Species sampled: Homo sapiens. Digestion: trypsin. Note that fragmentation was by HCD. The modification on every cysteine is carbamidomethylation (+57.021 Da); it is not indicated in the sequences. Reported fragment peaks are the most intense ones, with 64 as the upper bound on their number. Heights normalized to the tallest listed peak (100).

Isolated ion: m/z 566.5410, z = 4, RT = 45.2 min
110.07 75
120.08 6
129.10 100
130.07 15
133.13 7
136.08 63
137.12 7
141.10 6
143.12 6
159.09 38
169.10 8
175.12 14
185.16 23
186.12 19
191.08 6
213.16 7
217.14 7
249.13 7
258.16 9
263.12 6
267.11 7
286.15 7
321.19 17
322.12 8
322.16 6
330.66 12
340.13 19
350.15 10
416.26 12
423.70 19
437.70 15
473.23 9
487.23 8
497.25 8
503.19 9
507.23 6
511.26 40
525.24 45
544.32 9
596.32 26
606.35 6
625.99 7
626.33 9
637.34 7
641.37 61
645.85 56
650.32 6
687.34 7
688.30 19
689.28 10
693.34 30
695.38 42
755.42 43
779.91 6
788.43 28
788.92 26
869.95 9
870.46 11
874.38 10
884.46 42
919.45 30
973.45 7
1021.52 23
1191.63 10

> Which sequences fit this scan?
1. GKSDHYWVVGIHENPQQLR (confidence 99%)

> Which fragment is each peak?
175.12 -> y1; 416.26 -> y3; 544.32 -> y4; 641.37 -> y5; 321.19 -> y5 2+; 755.42 -> y6; 884.46 -> y7; 1021.52 -> y8; 511.26 -> y8 2+; 1191.63 -> y10; 596.32 -> y10 2+; 645.85 -> y11 2+; 695.38 -> y12 2+; 869.95 -> y14 2+; 625.99 -> y15 3+; 693.34 -> y17 3+; 186.12 -> b2; 525.24 -> b5; 263.12 -> b5 2+; 688.30 -> b6; 874.38 -> b7; 437.70 -> b7 2+; 973.45 -> b8; 487.23 -> b8 2+; 637.34 -> y11-NH3 2+; 779.91 -> y13-NH3 2+; 169.10 -> b2-NH3; 507.23 -> b5-H2O; 497.25 -> a5; 258.16 -> WV-CO internal; 267.11 -> HE internal; 286.15 -> WV internal; 322.12 -> SDH-H2O internal; 322.16 -> YW-CO internal; 340.13 -> SDH internal; 350.15 -> YW internal; 503.19 -> SDHY internal; 110.07 -> immonium H; 136.08 -> immonium Y; 159.09 -> immonium W; 626.33 -> y15 3+ M+1; 870.46 -> y14 2+ M+1

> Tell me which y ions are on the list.
y1, y3, y4, y5, y6, y7, y8, y10, y11, y12, y14, y15 and y17.